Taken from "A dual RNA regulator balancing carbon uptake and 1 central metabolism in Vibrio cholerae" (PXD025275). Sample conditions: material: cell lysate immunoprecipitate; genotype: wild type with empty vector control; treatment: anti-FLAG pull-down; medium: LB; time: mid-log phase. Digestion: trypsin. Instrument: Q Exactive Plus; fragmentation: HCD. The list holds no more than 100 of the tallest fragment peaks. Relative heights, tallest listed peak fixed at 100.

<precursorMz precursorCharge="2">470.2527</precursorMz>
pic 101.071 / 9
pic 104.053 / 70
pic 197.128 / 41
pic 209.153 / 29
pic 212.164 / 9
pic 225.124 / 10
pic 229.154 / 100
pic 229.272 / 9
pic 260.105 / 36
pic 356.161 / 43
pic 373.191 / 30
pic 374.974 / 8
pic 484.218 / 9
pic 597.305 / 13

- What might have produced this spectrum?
  [-17.0265]-QLMQLNPL, very strong

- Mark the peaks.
  101.071 immonium Q, 104.053 immonium M, 197.128 a2, 225.124 b2, 229.154 y2, 260.105 internal-MQ, 356.161 b3, 373.191 internal-LMQ, 484.218 b4, 597.305 b5

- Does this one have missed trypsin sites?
  Zero missed sites.

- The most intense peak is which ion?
  That peak, m/z 229.154, is y2: the last 2 residues (PL), charge 1+.